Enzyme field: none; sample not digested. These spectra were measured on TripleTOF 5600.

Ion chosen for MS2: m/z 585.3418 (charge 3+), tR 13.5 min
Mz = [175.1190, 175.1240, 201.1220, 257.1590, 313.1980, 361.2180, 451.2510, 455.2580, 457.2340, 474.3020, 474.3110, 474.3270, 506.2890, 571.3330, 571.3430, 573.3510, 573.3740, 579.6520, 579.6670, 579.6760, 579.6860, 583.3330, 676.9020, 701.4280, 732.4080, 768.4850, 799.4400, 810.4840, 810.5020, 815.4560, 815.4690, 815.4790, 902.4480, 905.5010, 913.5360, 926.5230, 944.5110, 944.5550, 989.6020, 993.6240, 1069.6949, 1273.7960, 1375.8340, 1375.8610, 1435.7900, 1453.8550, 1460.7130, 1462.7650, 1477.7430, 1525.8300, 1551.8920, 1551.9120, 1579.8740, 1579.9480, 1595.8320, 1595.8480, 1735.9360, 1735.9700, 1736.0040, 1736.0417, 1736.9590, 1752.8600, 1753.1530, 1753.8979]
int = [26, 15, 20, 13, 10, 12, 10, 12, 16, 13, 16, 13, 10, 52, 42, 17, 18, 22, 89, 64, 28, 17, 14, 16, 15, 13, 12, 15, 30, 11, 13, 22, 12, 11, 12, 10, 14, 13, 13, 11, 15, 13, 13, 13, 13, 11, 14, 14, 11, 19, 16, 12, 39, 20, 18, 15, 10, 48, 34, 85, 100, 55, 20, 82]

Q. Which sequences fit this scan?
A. VERLRRENQVLSVR
How sure: 99%

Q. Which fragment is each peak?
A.
- 175.12: y1
- 361.22: y3
- 474.30: y4
- 573.37: y5
- 701.43: y6
- 815.47: y7
- 944.51: y8
- 810.50: b6
- 257.16: y2-NH3
- 732.41: b12-NH3 2+
- 201.12: a2
- 579.67: p-NH3 3+
- 455.26: internal NQVL

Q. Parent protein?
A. Bone marrow stromal antigen 2 (BST2, Q10589), residues 134 to 147.

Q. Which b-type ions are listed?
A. b6.